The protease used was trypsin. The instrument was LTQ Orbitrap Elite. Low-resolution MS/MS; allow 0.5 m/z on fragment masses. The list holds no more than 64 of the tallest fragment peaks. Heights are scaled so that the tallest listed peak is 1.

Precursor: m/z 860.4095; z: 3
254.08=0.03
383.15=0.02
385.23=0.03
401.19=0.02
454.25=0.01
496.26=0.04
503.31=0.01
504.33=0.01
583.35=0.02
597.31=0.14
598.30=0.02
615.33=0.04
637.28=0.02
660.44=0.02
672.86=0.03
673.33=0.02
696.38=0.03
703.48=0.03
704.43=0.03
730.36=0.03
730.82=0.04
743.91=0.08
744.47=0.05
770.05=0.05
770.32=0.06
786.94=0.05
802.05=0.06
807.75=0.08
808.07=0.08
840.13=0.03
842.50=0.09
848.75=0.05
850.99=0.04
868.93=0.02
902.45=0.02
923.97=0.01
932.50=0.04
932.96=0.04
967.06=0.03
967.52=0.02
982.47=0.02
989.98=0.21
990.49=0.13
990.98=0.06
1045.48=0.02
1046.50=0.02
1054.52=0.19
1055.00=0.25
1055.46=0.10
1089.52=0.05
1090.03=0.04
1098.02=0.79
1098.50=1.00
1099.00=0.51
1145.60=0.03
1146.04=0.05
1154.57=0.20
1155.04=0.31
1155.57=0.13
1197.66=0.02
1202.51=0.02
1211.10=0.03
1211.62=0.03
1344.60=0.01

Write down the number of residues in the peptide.
Number of residues: 23.

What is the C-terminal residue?
Lysine, written K.

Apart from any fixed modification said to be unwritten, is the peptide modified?
None to report.

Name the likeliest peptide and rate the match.
GTILSEDQYLDALEEHGDEFVAK (confident, 99%)

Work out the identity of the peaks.
  1098.02 y19^2
  989.98 y17^2
  1154.57 y20^2
  1054.52 y18^2
  808.07 y21^3
  786.94 y14^2
  932.50 y16^2
  672.86 y12^2
  1145.60 y20-18^2
  385.23 b4
  1211.10 y21^2
  730.36 y13^2
  703.48 y18^3
  254.08 b3-18
  383.15 y7^2
  1045.48 y18-18^2
  583.35 b6-18
  902.45 y8
  1344.60 y12

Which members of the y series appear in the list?
y7, y8, y12, y13, y14, y16, y17, y18, y19, y20 and y21.

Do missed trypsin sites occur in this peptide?
Missed sites: 0.

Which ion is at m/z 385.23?
The peak at m/z 385.23 comes from b4, that is, the first 4 residues (GTIL), charge 1+.